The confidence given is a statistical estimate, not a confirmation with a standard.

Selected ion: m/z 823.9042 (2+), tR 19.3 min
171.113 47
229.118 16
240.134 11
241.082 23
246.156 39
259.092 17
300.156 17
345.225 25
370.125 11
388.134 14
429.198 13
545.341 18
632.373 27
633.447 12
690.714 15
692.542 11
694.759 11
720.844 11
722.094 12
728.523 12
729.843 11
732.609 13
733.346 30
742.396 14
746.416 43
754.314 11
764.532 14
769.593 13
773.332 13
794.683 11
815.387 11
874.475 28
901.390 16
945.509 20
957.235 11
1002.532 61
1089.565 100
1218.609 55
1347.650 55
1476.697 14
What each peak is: 246.16 (y2), 345.23 (y3), 545.34 (y5), 632.37 (y6), 746.42 (y7), 874.48 (y8), 945.51 (y9), 1002.53 (y10), 1089.57 (y11), 1218.61 (y12), 1347.65 (y13), 1476.70 (y14), 171.11 (b2), 300.16 (b3), 429.20 (b4), 773.33 (b8), 901.39 (b9), 729.84 (y14-H2O++), 815.39 (precursor-NH3++), 229.12 (int. VE), 241.08 (int. EE-H2O), 259.09 (int. EE), 370.13 (int. EEE-H2O), 388.13 (int. EEE)
Peptide call: AVEEESGAQNSTVVAR
Chance of being right: 0.99
Mods: none
Formula: C66H111N21O28
Monoisotopic mass: 1645.7907 Da
Matched intensity: 77%
From protein: Uncharacterized protein (TGME49_235420, S8GE84)
Protein positions: 1472-1487
Observed mass: 1645.794 Da

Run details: The sample was taken from Toxoplasma gondii ME49. Biotinylated proteins enriched on streptavidin magnetic beads, separated by SDS-PAGE, in-gel reduced, alkylated and trypsin-digested; peptides analysed by LC-MS/MS on Orbitrap Astral and Orbitrap Eclipse. Recorded for this sample: extract: streptavidin enrichment of biotinylated proteins, in-gel tryptic digest. The digestion used trypsin.